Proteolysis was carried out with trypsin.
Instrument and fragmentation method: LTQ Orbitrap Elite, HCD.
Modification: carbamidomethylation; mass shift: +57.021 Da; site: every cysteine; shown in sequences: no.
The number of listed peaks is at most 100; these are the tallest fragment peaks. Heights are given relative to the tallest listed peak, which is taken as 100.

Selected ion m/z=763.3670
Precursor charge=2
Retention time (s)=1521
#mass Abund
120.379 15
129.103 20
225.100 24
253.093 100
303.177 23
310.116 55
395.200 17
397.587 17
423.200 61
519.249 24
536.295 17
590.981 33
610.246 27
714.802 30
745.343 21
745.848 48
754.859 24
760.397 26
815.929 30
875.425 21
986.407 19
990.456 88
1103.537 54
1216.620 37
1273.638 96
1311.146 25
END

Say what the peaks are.
y2+ +QR: 303.18
y4+ +SE: 519.25
y6+ +QI: 760.40
y7+ +D: 875.43
y8+ +D: 990.46
y9+ +I: 1103.54
y10+ +L: 1216.62
y11+ +G: 1273.64
b2+ +DH: 253.09
b3+ +G: 310.12
b4+ +L: 423.20
a2+: 225.10
precursor-NH3++: 754.86

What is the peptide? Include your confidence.
1. DHGLIDDQISEQR | 99%

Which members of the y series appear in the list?
y2, y4, y6, y7, y8, y9, y10 and y11.

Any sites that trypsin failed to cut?
None were missed.

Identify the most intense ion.
At m/z 253.093 the ion is b2+, which denotes the first 2 residues (DH), charge 1+.